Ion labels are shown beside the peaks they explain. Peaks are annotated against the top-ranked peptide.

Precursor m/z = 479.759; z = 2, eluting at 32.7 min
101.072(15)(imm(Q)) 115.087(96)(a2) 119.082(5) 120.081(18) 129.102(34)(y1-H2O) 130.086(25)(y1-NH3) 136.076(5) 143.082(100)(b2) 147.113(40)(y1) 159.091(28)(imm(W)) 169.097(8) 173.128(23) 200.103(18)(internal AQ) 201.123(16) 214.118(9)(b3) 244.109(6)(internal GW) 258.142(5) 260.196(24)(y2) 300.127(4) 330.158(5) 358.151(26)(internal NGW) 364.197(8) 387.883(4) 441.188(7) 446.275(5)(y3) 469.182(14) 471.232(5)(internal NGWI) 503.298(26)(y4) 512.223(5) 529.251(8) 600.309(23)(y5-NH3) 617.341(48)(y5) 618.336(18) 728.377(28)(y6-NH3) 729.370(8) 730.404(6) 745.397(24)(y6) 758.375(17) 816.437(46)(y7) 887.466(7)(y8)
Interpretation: AAAQNGWIK 0.99
Formula: C43H67N13O12
Matched intensity: 77%
Cleavages seen: 8 of 8
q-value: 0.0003

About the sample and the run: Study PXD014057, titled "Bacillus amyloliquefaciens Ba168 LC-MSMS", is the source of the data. Species: Bacillus amyloliquefaciens. Sample conditions: strain: Ba168 (CGMCC 6462); material: culture supernatant proteins; medium: inorganic nitrogen medium (glucose, ammonium sulfate); time: 72 h; extract: ammonium sulfate precipitate, tryptic digest. Digestion: trypsin. What were the spectra measured on? Q Exactive.